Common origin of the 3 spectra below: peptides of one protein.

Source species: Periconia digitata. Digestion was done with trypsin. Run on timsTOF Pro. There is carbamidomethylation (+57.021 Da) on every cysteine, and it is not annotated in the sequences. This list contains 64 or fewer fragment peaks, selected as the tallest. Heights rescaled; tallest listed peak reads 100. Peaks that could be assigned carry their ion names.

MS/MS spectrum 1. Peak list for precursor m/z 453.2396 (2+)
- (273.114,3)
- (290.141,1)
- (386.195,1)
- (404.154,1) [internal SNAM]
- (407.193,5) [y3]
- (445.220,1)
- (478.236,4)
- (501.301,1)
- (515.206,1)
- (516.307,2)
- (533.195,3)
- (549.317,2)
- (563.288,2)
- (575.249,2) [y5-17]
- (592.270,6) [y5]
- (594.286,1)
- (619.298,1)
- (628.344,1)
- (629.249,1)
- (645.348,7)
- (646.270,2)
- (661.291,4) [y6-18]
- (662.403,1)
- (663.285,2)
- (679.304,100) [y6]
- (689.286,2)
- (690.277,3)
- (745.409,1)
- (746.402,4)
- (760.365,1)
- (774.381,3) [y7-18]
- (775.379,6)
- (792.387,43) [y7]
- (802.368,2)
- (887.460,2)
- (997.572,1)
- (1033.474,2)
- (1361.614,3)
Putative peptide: LLSNAMEK
Reliability: secure

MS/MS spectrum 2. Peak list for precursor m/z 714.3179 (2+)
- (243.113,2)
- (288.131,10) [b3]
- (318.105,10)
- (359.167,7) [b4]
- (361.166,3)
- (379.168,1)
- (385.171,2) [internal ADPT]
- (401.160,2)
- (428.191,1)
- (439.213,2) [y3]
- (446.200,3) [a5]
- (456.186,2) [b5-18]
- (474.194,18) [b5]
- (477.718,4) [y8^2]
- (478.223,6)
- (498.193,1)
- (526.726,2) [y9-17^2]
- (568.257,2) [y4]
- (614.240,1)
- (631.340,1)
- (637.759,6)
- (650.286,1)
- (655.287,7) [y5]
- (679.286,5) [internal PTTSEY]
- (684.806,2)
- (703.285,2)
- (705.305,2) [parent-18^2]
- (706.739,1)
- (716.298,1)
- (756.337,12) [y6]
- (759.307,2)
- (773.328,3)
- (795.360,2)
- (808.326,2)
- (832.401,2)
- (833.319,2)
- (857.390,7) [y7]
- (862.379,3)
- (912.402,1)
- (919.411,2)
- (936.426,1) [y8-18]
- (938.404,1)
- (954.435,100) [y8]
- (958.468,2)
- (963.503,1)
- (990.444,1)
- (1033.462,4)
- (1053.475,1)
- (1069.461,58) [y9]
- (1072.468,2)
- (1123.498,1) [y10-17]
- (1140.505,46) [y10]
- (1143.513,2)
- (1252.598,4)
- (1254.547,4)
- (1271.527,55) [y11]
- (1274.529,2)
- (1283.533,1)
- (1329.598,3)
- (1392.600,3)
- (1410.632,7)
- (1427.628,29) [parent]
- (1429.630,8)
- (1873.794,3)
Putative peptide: GVMADPTTSEYEK
Reliability: secure

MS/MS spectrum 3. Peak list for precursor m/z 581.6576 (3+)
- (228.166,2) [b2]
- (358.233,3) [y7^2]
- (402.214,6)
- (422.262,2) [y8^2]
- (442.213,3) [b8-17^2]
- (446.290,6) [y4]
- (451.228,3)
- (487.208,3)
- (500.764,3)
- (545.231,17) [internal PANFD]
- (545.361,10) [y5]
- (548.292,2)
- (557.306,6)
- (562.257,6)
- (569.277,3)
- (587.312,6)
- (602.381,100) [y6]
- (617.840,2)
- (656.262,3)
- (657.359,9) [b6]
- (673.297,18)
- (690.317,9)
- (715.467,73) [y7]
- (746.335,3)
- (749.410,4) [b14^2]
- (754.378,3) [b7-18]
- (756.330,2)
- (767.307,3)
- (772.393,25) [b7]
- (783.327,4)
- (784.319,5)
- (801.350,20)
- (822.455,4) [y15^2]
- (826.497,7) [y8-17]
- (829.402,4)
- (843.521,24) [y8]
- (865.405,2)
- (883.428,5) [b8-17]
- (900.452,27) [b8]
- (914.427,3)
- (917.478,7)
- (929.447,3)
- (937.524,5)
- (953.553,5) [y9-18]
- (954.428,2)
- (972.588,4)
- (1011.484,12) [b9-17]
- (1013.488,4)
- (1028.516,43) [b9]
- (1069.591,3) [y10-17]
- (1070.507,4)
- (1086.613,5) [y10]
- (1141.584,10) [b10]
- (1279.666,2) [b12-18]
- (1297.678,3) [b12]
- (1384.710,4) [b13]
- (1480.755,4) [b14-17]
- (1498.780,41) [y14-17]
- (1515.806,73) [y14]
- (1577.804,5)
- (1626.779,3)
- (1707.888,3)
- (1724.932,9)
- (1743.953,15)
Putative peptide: VKPANFDQQLGVSIVK
Reliability: secure

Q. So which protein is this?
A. Heat shock protein 60 (PDIGIT_LOCUS6736, A0A9W4UG47).

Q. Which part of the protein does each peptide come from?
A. LLSNAMEK (192-199), GVMADPTTSEYEK (382-394), VKPANFDQQLGVSIVK (462-477).

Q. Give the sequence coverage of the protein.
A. 37 of 589 residues; coverage 6%.